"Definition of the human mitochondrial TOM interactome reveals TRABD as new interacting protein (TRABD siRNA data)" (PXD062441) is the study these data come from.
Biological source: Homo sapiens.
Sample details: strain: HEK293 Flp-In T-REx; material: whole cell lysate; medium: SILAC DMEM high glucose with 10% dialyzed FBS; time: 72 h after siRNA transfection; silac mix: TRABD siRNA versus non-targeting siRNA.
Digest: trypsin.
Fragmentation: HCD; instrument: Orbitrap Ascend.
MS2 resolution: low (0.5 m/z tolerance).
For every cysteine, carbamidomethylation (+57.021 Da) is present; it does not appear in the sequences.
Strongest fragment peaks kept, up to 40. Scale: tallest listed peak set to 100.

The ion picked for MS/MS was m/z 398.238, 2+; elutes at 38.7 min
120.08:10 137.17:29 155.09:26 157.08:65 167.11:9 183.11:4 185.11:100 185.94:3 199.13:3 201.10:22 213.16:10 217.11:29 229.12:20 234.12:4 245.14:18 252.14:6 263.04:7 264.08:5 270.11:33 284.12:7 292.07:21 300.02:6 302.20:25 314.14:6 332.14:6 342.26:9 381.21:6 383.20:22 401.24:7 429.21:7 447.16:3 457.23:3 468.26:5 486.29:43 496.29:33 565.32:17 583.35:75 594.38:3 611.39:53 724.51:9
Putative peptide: ALDLLDK(+8.01), probability 50% or ALDLIDK(+8.01), probability 50%
Measured neutral mass: 794.461 Da
What each peak is under the best match:
m/z 137.17: y1-H2O
m/z 155.09: y1
m/z 157.08: a2
m/z 167.11: b2-H2O
m/z 185.11: b2
m/z 252.14: y2-H2O
m/z 270.11: y2
m/z 300.02: b3
m/z 383.20: y3
m/z 496.29: y4
m/z 594.38: y5-NH3
m/z 611.39: y5
m/z 724.51: y6